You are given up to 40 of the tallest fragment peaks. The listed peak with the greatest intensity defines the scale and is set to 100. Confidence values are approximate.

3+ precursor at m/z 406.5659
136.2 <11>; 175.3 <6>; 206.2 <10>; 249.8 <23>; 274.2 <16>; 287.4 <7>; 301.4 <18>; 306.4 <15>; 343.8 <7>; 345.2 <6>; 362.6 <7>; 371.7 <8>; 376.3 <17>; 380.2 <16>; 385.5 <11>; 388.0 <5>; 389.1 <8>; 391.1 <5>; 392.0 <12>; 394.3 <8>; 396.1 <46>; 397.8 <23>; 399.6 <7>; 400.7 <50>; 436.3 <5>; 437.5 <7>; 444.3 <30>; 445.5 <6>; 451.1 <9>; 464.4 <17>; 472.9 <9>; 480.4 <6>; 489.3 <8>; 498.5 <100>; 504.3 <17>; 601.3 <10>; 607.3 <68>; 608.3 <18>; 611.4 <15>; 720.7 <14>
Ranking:
#1 (tmt)-DVYISHVR: very high, 99%
Error: -0.7 ppm; Cleavages seen: 7 of 7; Species: Homo sapiens; Neutral mass: 1216.676 Da; Residues whose order the peaks leave open: none
Ions assigned:
136.2 <11> "Imm-Y"; 175.3 <6> "y1"; 206.2 <10> "y3²⁺"; 249.8 <23> "y4²⁺"; 274.2 <16> "y2"; 287.4 <7> "n/a"; 301.4 <18> "n/a"; 306.4 <15> "y5²⁺"; 343.8 <7> "n/a"; 345.2 <6> "b1"; 362.6 <7> "n/a"; 371.7 <8> "n/a"; 376.3 <17> "n/a"; 380.2 <16> "n/a"; 385.5 <11> "n/a"; 388.0 <5> "y6²⁺"; 389.1 <8> "n/a"; 391.1 <5> "n/a"; 392.0 <12> "n/a"; 394.3 <8> "y3-NH3"; 396.1 <46> "n/a"; 397.8 <23> "n/a"; 399.6 <7> "n/a"; 400.7 <50> "prec-H2O³⁺"; 436.3 <5> "n/a"; 437.5 <7> "y7²⁺"; 444.3 <30> "b2"; 445.5 <6> "b2 M+1"; 451.1 <9> "n/a"; 464.4 <17> "n/a"; 472.9 <9> "b6²⁺"; 480.4 <6> "y4-H2O"; 489.3 <8> "n/a"; 498.5 <100> "y4"; 504.3 <17> "n/a"; 601.3 <10> "n/a"; 607.3 <68> "b3"; 608.3 <18> "b3 M+1"; 611.4 <15> "y5"; 720.7 <14> "n/a"

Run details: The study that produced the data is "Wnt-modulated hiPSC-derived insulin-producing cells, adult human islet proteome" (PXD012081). The sample originates from Homo sapiens. The sample: run type: fraction series; material: hiPSC-derived pancreatic endocrine cells and adult pancreatic islets (mixed in TMT pool); extract: basic pH reversed-phase peptide fraction. Peptides were generated by digestion with trypsin. Fragmentation: CID; instrument: Orbitrap Fusion. The fragment scans are low resolution (about ±0.5 m/z).